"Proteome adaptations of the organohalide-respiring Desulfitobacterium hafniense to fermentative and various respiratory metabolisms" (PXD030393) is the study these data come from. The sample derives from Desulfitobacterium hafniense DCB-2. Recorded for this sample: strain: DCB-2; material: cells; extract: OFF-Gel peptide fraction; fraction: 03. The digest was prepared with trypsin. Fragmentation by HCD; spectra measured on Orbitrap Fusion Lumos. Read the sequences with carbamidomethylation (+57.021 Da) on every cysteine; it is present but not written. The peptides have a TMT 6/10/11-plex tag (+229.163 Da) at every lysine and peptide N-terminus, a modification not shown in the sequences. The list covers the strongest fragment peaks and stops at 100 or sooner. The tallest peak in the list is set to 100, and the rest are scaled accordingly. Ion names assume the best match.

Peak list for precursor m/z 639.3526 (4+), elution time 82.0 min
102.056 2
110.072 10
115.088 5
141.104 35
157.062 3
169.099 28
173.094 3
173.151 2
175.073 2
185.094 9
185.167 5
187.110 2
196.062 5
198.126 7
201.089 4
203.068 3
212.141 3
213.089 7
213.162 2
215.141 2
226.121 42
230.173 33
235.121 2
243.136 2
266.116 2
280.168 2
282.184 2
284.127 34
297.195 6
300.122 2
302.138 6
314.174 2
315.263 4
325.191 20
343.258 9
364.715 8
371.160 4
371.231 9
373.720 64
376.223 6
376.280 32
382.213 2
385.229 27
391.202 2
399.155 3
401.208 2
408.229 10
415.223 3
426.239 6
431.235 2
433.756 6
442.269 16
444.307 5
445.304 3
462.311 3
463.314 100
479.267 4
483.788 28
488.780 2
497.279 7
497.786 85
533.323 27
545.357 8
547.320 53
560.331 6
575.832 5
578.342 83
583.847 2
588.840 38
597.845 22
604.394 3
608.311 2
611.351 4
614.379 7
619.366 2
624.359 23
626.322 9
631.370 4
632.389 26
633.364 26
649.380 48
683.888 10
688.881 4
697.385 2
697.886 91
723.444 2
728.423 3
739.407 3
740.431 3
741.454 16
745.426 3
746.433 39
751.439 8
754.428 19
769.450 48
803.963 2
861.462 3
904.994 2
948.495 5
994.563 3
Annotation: y1 +K at 376.280, y2 +S at 463.314, y3 +D at 578.342, y4 +A at 649.380, y4++ at 325.191, y5 +P at 746.433, y5++ at 373.720, y6 +D at 861.462, y6++ at 431.235, y7 +S at 948.495, b1 +L at 343.258, b2 +T at 444.307, b3 +T at 545.357, b4 +S at 632.389, b5 +H at 769.450, b5++ at 385.229, b6++ +P at 433.756, b7 +Q at 994.563, b7++ at 497.786, b8++ +V at 547.320, b9++ +T at 597.845, b10++ +A at 633.364, b11++ +E at 697.886, b12++ +L at 754.428, b13++ +V at 803.963, b15++ +SD at 904.994, y2-H2O at 445.304, y3-H2O at 560.331, y4-H2O at 631.370, y5-H2O at 728.423, y5-H2O++ at 364.715, b4-H2O at 614.379, b5-H2O at 751.439, b5-H2O++ at 376.223, b7-H2O++ at 488.780, b9-H2O++ at 588.840, b10-H2O++ at 624.359, b11-H2O++ at 688.881, b12-H2O++ at 745.426, a1 at 315.263, a4 at 604.394, a5 at 741.454, PA-CO internal at 141.104, PA internal at 169.099, TA internal at 173.094, SD-CO internal at 175.073, DP-CO internal at 185.094, LV-CO internal at 185.167, VS internal at 187.110, PQ-CO internal at 198.126, AE internal at 201.089, SD internal at 203.068, DP internal at 213.089, LV internal at 213.162, EL-CO internal at 215.141, PQ internal at 226.121, HP internal at 235.121, EL internal at 243.136, DPA internal at 284.127, SDP internal at 300.122, TAE internal at 302.138, AEL internal at 314.174, SDPA internal at 371.160, DPAD internal at 399.155, VTAE internal at 401.208, TAEL internal at 415.223, PQVT internal at 426.239, PQVTA internal at 497.279, PQVTAE internal at 626.322, imm. E at 102.056, imm. H at 110.072, cleaved tag at 230.173
Peptide call: LTTSHPQVTAELVSDPADSK
How sure: secure, 99%
Modifications: only the fixed ones
Molecular formula: C105[13C]8H186N26[15N]2O38
Calculated mass: 2553.3692 Da
Precursor error: +4.7 ppm
Matched intensity: 88%
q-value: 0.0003
Protein's organism: Desulfitobacterium hafniense
Order taken from the database: none